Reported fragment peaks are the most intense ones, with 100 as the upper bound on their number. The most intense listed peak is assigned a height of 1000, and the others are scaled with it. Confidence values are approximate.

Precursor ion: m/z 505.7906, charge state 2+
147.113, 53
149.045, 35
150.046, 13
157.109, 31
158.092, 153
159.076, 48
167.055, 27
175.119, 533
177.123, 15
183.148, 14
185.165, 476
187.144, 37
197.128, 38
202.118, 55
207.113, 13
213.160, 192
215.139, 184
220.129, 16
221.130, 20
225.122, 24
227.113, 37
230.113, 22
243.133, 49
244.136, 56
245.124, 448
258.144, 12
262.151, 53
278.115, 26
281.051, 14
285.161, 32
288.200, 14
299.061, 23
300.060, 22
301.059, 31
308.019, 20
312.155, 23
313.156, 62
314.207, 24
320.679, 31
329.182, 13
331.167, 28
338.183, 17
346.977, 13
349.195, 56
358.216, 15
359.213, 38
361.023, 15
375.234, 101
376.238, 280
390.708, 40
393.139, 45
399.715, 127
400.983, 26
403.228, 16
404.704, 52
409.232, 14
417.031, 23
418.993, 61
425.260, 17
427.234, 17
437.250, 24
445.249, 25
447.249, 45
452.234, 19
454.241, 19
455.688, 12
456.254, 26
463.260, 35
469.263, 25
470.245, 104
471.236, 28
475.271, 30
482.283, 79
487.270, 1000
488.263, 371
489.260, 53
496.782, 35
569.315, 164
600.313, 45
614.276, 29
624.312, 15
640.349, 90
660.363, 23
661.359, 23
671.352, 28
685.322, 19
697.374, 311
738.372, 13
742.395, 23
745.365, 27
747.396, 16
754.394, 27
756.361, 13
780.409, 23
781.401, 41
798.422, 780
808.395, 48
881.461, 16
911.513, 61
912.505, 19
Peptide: VLTGASGHLR
Match confidence: secure, 99%
Error: -0.2 ppm; Backbone bonds with an ion: 9 of 9; Protein match: Complement C3 (C3, P01027); Organism: Mus musculus; Neutral mass: 1009.567 Da; Specificity: one end was not made by the enzyme; Stretches of unproven order: none
Ion assignments:
y1-H2O: 157.109
y1-NH3: 158.092
int. TG: 159.076
y1: 175.119
a2: 185.165
int. LT-CO: 187.144
int. LT-H2O: 197.128
b2: 213.160
int. LT: 215.139
int. TGA: 230.113
y5(2+): 285.161
y2: 288.200
b3: 314.207
y6(2+): 320.679
y8-H2O(2+): 390.708
y8(2+): 399.715
y3: 425.260
y9-H2O(2+): 447.249
y9(2+): 456.254
y4: 482.283
precursor-H2O(2+): 496.782
y5: 569.315
y6: 640.349
y7: 697.374
y8-H2O: 780.409
y8-NH3: 781.401
y8: 798.422
y9: 911.513

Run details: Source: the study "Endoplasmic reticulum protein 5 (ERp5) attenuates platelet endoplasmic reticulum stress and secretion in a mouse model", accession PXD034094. Origin (species): Mus musculus. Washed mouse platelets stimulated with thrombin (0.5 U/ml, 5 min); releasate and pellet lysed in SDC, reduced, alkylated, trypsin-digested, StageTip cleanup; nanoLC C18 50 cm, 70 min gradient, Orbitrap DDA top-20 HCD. Experimental condition: genotype: wild type; material: platelet releasate; treatment: thrombin 0.5 U/ml; time: 5 min; sex: male. The proteins underwent trypsin digestion. The instrument was Q Exactive HF, and the fragmentation method was HCD.